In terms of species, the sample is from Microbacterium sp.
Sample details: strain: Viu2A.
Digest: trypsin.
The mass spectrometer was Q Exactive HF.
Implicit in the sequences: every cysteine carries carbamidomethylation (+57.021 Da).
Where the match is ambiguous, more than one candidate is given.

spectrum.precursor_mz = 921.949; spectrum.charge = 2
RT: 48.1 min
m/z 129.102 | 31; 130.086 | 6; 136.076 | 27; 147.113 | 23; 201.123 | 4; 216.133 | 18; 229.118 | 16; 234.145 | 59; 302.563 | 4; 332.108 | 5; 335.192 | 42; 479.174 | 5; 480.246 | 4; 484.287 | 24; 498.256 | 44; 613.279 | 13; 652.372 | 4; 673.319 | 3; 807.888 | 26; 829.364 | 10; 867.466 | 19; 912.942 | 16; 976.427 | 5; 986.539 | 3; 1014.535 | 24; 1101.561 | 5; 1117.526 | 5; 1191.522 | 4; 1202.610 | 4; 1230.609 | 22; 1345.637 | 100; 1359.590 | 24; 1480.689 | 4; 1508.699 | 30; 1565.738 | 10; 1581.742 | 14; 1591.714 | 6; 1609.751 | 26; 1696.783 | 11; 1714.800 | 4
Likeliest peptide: VEVRPASQFSEDYTSK
ID confidence: 99%
Could also be: n/a
PTMs: none
Monoisotopic mass: 1841.8796 Da
Bonds covered: 11 of 15
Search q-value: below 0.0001
Fragment ions: y1-H2O 129.102 | y1-NH3 130.086 | Y immonium 136.076 | y1 147.113 | a2 201.123 | y2-H2O 216.133 | b2 229.118 | y2 234.145 | internal SED 332.108 | y3 335.192 | internal FSED 479.174 | y4-H2O 480.246 | b4 484.287 | y4 498.256 | y5 613.279 | b6 652.372 | b12++ 673.319 | y14++ 807.888 | y7 829.364 | b8 867.466 | precursor-H2O++ 912.942 | y8 976.427 | a9 986.539 | b9 1014.535 | b10 1101.561 | y10 1191.522 | a11 1202.610 | b11 1230.609 | b12 1345.637 | y12 1359.590 | b13 1508.699 | a14 1581.742 | b14-H2O 1591.714 | b14 1609.751 | b15 1696.783